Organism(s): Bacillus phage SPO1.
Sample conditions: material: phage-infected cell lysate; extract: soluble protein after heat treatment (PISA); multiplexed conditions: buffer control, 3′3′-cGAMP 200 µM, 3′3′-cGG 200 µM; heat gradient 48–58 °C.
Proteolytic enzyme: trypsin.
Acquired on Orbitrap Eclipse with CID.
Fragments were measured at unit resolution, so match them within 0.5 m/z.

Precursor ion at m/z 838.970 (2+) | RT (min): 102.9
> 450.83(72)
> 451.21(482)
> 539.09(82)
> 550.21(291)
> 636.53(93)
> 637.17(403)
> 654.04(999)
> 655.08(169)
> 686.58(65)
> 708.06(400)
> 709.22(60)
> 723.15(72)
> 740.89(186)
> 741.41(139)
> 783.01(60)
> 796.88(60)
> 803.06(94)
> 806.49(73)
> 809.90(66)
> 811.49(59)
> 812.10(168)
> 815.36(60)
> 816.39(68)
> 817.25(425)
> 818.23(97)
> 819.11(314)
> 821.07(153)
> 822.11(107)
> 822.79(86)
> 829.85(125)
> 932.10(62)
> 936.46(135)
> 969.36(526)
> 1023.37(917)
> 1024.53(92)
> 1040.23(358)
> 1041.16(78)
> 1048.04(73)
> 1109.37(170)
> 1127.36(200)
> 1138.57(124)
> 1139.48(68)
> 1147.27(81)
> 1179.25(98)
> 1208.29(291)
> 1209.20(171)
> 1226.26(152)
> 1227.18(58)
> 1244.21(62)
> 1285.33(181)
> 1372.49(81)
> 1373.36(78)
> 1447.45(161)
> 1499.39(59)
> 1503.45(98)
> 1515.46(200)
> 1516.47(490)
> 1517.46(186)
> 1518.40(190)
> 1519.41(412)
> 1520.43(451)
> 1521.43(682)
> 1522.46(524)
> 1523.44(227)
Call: (tmtpro)-SFDSVEASVK(tmtpro)
Match confidence: 0.99
Alternatives: -
Elemental formula: C62[13C]14H123N13[15N]4O24
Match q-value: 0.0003
Neutral mass: 1675.925 Da
Peak annotations:
b3 654.04
y7 1023.37
b6 969.36
y1 451.21
y3 637.17
y4 708.06
b7 1040.23
y2 550.21
b9-18 1208.29
b8 1127.36
y9 1285.33
b9-18+i 1209.20
b8-18 1109.37
b3+i 655.08
b9 1226.26
y6 936.46
p-18^2 829.85
y8 1138.57
y7+i 1024.53
b2 539.09
b7+i 1041.16
b4-18 723.15
y8+i 1139.48
y4+i 709.22
b9+i 1227.18